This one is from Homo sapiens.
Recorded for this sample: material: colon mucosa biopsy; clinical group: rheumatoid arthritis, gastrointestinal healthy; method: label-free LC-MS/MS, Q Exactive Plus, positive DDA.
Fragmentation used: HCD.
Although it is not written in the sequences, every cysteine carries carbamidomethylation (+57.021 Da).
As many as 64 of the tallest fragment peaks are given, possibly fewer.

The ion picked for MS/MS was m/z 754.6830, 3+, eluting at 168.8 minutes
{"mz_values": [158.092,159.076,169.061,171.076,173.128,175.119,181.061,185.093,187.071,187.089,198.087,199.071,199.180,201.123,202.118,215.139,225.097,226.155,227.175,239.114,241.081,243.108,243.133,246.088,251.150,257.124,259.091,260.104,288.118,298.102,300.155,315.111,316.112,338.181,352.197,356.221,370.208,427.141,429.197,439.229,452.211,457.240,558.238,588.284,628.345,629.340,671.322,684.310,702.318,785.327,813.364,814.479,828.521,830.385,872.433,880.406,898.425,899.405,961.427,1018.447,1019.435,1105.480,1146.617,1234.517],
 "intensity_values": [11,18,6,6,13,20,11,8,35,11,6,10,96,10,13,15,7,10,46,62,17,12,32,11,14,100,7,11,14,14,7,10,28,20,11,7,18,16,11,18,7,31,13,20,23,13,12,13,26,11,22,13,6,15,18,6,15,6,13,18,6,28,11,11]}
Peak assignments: int. EG-28 159.076, int. EG-18 169.061, int. SI-28 173.128, int. EG 187.071, a2 199.180, int. SI 201.123, int. LE-28 215.139, b2 227.175, y2-18 239.114, int. EE-18 241.081, int. QN 243.108, int. LE 243.133, int. NM 246.088, int. IH 251.150, y2 257.124, int. EE 259.091, int. MQ 260.104, int. EGE-18 298.102, int. LEG 300.155, int. EGE 316.112, int. SIH 338.181, y3-18 352.197, b3 356.221, y3 370.208, int. LEGE 429.197, y4-18 439.229, y4 457.240, y5 588.284, b6 671.322, y6-18 684.310, y6 702.318, y7-17 813.364, y7 830.385, y8 961.427, y9 1018.447, y10 1105.480, y11 1234.517
Call: LLEGEESRLESGMQNMSIHT isolated at M+1
Confidence in the match: toss-up
Alternative assignments: LLEGEESR(+0.98)LESGMQNMSIHT (long shot)
Taxon: Homo sapiens
Measured neutral mass: 2261.027 Da (M+1 peak)